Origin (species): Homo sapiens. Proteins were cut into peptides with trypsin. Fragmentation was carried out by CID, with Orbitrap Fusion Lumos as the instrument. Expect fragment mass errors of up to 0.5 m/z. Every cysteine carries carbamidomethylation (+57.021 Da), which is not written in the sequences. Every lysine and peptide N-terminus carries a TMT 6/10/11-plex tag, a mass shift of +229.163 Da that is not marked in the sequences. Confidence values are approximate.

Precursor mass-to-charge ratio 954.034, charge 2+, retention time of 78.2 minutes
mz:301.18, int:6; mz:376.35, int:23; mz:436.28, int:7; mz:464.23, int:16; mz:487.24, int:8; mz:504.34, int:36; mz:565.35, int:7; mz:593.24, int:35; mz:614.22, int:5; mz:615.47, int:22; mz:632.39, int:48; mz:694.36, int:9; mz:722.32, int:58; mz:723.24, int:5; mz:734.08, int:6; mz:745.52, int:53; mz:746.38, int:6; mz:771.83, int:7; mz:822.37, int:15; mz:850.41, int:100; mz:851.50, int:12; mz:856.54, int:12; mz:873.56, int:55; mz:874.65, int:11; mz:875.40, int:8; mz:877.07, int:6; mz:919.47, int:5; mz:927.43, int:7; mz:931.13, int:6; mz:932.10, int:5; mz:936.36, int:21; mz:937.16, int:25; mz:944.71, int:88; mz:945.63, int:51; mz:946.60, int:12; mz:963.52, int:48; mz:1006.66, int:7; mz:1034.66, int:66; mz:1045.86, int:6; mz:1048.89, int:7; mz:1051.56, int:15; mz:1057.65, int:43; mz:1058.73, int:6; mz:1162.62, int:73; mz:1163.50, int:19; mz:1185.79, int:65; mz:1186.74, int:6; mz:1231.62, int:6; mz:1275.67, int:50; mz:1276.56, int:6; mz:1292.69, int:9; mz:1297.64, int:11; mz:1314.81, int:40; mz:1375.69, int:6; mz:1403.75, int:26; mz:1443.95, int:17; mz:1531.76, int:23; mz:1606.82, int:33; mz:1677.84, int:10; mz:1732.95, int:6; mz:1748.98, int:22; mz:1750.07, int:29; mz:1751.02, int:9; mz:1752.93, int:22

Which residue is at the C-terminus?
Lysine, i.e. K.

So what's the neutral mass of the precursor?
1906.053 Da. Working: subtract the proton mass 1.00728 from the m/z, then multiply by 2.

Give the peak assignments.
376.35	y1+ +K
504.34	y2+ +Q
632.39	y3+ +Q
745.52	y4+ +L
873.56	y5+ +Q
944.71	y6+ +A
1057.65	y7+ +L
1185.79	y8+ +Q
1314.81	y9+ +E
1443.95	y10+ +E
1606.82	y11+ +Y
301.18	b1+ +A
464.23	b2+ +Y
593.24	b3+ +E
722.32	b4+ +E
850.41	b5+ +Q
963.52	b6+ +L
1034.66	b7+ +A
1162.62	b8+ +Q
1275.67	b9+ +L
1403.75	b10+ +Q
1531.76	b11+ +Q
487.24	y2-NH3+
615.47	y3-NH3+
856.54	y5-NH3+
927.43	y6-NH3+
1297.64	y9-NH3+
436.28	a2+
565.35	a3+
694.36	a4+
822.37	a5+
1006.66	a7+
1375.69	a10+
723.24	b4+ M+1
746.38	y4+ M+1
851.50	b5+ M+1
874.65	y5+ M+1
945.63	y6+ M+1
1058.73	y7+ M+1
1163.50	b8+ M+1
1186.74	y8+ M+1
1276.56	b9+ M+1

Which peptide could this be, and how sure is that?
AYEEQLAQLQQK
Estimated confidence: very high

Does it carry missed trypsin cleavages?
Zero missed sites.